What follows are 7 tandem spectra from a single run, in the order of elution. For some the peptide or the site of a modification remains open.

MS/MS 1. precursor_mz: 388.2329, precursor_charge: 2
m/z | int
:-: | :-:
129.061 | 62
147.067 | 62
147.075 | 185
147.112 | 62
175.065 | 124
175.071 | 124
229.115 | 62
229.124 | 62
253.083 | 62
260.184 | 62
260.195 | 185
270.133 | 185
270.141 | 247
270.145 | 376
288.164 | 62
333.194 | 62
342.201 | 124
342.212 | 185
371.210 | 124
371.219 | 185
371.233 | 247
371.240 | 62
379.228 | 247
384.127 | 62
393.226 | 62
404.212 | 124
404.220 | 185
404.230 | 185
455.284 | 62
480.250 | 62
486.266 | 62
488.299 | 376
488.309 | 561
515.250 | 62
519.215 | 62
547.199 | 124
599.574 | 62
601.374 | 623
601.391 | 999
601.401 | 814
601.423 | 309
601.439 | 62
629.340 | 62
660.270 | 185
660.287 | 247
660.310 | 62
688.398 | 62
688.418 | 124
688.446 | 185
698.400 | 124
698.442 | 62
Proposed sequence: SSLVEIK (prob. 95%)
Error: +3.3 ppm; Protein match: ATP synthase subunit alpha (atpA, Q96550)
Labelled peaks:
* 147.11 = y1
* 260.20 = y2
* 488.31 = y4
* 601.39 = y5
* 688.42 = y6
* 175.07 = b2
* 629.34 = b6
* 371.23 = y3-H2O
* 270.15 = b3-H2O
* 147.08 = a2
* 379.23 = parent-H2O^2+
* 342.20 = int(LVE)
* 455.28 = int(LVEI)

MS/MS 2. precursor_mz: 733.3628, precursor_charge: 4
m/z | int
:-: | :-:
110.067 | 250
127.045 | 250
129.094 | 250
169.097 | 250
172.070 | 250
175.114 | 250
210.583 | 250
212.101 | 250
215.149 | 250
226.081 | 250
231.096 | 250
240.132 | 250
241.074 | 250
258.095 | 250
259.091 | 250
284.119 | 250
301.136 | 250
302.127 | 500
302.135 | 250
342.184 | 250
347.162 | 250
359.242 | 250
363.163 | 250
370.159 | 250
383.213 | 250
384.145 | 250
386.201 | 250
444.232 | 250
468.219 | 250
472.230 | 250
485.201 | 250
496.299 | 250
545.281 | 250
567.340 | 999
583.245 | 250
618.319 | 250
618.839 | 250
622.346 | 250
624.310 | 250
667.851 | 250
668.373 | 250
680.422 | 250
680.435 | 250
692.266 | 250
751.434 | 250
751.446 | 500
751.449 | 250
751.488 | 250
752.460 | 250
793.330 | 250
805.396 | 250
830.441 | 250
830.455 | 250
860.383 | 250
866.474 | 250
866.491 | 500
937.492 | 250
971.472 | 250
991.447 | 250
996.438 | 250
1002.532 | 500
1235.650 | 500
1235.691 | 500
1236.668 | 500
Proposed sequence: QKTST[+79.9663]PTADNVATEAVPSNADALALHAR at M+1 (prob. 40%); QKTS[+79.9663]TPTADNVATEAVPSNADALALHAR at M+1 (prob. 25%); QKTSTPT[+79.9663]ADNVATEAVPSNADALALHAR at M+1 (prob. 10%); QKT[+79.9663]STPTADNVATEAVPSNADALALHAR at M+1 (prob. 5%)
These differ only in where the modification sits.
Protein match: Probable M18 family aminopeptidase 2 (CHLRE_10g435300v5, A0A2K3DA52)
Labelled peaks (top candidate):
* 383.21 = y3
* 496.30 = y4
* 567.34 = y5
* 680.42 = y6
* 751.45 = y7
* 866.49 = y8
* 1235.65 = y12
* 618.32 = y12^2+
* 667.85 = y13^2+
* 240.13 = b2-NH3
* 302.14 = int(ATE)
* 386.20 = int(NVAT)
* 485.20 = int(PSNAD)

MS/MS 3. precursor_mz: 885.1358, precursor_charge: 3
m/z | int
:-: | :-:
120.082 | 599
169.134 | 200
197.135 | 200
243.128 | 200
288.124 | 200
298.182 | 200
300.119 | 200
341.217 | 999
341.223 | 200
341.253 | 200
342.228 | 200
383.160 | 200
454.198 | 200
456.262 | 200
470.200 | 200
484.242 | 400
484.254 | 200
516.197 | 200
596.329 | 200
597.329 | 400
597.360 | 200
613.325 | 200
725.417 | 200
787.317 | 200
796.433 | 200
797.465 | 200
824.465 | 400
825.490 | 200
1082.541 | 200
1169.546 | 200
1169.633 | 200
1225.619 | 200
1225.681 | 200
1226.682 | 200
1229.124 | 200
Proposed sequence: PVTGEIAGVFESIQPSDTDLGAKPPK (prob. 90%)
Error: +7.9 ppm; Cleavage: one end was not made by the enzyme
Labelled peaks:
* 341.22 = y3
* 597.36 = y6
* 825.49 = y8
* 1225.62 = y12
* 613.33 = y12^2+
* 1229.12 = y24^2+
* 298.18 = b3
* 484.24 = b5
* 597.33 = b6
* 824.47 = b9
* 1082.54 = b11-H2O
* 169.13 = a2
* 300.12 = int(PSD)
* 516.20 = int(PSDTD)
* 120.08 = imm(F)

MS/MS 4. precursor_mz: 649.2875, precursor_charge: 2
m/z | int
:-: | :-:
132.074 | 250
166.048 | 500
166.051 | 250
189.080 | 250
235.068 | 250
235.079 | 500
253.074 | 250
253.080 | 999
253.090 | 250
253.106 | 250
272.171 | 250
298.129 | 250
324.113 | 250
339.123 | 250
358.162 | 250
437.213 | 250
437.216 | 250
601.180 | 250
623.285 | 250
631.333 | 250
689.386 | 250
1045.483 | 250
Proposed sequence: IEDGMEWLASM[+15.9949] (prob. 99%)
Error: +18.3 ppm; Cleavage: one end was not made by the enzyme
Labelled peaks:
* 166.05 = y1
* 253.09 = y2
* 437.21 = y4
* 623.29 = y5
* 358.16 = b3
* 1045.48 = b9
* 235.08 = y2-H2O

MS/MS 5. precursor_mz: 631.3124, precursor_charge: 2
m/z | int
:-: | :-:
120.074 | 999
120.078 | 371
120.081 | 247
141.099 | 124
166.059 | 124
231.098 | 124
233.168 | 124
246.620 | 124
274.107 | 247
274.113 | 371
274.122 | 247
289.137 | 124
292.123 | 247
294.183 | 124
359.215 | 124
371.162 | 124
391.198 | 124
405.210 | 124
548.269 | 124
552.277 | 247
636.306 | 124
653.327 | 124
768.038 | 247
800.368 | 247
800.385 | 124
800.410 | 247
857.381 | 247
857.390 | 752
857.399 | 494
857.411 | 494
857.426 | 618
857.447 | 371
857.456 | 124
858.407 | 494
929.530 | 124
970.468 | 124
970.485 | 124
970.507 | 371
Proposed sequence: GSFLGFTEEFK (prob. 99%)
Error: +6.0 ppm; Cleavage: one end was not made by the enzyme
Labelled peaks:
* 294.18 = y2
* 552.28 = y4
* 653.33 = y5
* 800.39 = y6
* 857.40 = y7
* 970.49 = y8
* 405.21 = b4
* 274.12 = b3-H2O
* 120.08 = imm(F)

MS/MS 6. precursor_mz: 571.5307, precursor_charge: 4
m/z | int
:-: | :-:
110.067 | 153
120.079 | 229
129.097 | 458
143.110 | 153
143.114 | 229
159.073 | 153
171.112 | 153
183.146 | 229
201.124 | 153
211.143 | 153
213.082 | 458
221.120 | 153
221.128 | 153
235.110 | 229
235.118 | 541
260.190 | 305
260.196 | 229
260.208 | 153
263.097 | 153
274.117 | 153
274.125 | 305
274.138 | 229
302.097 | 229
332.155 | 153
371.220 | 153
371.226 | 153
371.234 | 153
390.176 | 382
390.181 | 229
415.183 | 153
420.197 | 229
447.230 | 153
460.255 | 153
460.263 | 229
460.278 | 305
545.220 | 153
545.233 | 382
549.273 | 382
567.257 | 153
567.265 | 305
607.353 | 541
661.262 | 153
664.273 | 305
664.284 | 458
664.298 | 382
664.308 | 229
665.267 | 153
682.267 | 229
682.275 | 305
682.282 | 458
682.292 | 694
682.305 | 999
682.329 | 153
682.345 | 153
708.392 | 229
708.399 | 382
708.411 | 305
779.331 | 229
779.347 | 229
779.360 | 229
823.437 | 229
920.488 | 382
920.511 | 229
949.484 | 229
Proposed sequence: HPGGAFDPLGLADDPDTFAELK (prob. 90%)
Error: +3.6 ppm; Cleavage: one end was not made by the enzyme
Labelled peaks:
* 260.20 = y2
* 460.28 = y4
* 607.35 = y5
* 708.39 = y6
* 235.12 = b2
* 420.20 = b5
* 567.27 = b6
* 682.29 = b7
* 779.35 = b8
* 390.18 = b8^2+
* 371.23 = y3-H2O
* 567.26 = y10-NH3^2+
* 274.13 = b3-H2O
* 664.28 = b7-H2O
* 302.10 = int(ADD)
* 415.18 = int(LADD)
* 545.23 = int(PGGAFD)
* 120.08 = imm(F)

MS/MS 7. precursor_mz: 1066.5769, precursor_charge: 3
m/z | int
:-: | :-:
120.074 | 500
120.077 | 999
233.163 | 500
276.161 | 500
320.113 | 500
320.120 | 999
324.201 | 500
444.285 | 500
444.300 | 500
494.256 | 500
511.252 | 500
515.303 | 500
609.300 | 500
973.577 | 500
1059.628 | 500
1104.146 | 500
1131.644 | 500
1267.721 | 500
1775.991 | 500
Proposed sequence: DGFIGSSTNLIM[+15.9949]VASTTATLAAARFGLAPTVK (prob. 60%)
Labelled peaks:
* 444.29 = y4
* 1059.63 = y10
* 1775.99 = y18
* 1267.72 = y25^2+
* 320.12 = b3

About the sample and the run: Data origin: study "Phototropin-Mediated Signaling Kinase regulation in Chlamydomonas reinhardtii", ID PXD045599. In terms of species, the sample is from Chlamydomonas reinhardtii. Digestion protease: trypsin. Data acquired on TripleTOF 5600.